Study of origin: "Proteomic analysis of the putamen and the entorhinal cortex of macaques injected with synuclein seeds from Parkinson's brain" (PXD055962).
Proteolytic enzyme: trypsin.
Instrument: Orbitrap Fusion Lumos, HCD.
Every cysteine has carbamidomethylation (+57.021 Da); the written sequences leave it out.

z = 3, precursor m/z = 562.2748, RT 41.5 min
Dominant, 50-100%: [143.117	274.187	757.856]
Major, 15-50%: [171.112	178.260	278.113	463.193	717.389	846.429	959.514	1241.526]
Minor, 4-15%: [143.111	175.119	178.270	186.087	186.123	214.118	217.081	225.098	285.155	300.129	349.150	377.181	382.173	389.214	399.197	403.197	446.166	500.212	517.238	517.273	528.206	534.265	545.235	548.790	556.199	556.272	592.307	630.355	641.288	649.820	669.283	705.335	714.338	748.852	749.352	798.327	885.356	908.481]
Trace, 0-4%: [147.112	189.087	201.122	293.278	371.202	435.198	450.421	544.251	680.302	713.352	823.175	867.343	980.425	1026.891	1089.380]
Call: GISEDSHLESLQDVR
Estimated confidence: 99%
Close rivals: n/a
Calculated monoisotopic mass: 1683.8064 Da
Bond coverage: 13 of 14
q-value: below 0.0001
Precursor neutral mass: 1683.803 Da
Stretches of unproven order: G1-I2
Assigned peaks: 143.12 -> a2 | 171.11 -> b2 | 175.12 -> y1 | 189.09 -> internal SE-CO | 201.12 -> internal IS | 217.08 -> internal SE | 225.10 -> internal SH | 274.19 -> y2 | 371.20 -> y3-H2O | 389.21 -> y3 | 517.27 -> y4 | 548.79 -> y9^2 | 556.27 -> prec-H2O^3 | 592.31 -> y10^2 | 630.36 -> y5 | 649.82 -> y11^2 | 705.34 -> y12-H2O^2 | 714.34 -> y12^2 | 717.39 -> y6 | 748.85 -> y13-H2O^2 | 749.35 -> y13-H2O^2 M+1 | 757.86 -> y13^2 | 846.43 -> y7 | 959.51 -> y8